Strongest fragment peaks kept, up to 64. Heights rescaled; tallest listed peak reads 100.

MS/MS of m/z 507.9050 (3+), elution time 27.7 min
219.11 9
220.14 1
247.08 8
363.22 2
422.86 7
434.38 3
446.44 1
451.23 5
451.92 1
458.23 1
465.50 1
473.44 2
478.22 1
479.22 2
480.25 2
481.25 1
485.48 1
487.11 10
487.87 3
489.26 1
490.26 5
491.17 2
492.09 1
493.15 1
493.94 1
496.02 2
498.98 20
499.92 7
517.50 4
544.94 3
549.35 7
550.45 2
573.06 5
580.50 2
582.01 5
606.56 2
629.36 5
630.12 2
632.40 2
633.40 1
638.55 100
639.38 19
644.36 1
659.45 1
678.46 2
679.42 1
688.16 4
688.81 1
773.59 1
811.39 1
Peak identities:
m/z 363.22: y3
m/z 434.38: y4
m/z 549.35: y5
m/z 517.50: y9^2+
m/z 582.01: y10^2+
m/z 638.55: y11^2+
m/z 688.16: y12^2+
m/z 247.08: b2
m/z 422.86: b7^2+
m/z 487.11: b8^2+
m/z 544.94: b9^2+
m/z 580.50: b10^2+
m/z 219.11: a2
m/z 550.45: y5 13C
Peptide call: FVLEHM[+15.9949]AEDASTR (99%)
PTMs: oxidation on M6; Elemental formula: C64H100N18O23S; Calculated monoisotopic mass: 1520.6929 Da; Explained intensity: 60%; Backbone bonds with an ion: 8 of 12; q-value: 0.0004; Precursor neutral mass: 1520.693 Da; Residues whose order the peaks leave open: H5-A7, S11-R13

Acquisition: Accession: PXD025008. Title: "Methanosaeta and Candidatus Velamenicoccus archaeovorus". The protease here was trypsin. Measured on LTQ Orbitrap Velos (CID). Expect fragment mass errors of up to 0.5 m/z.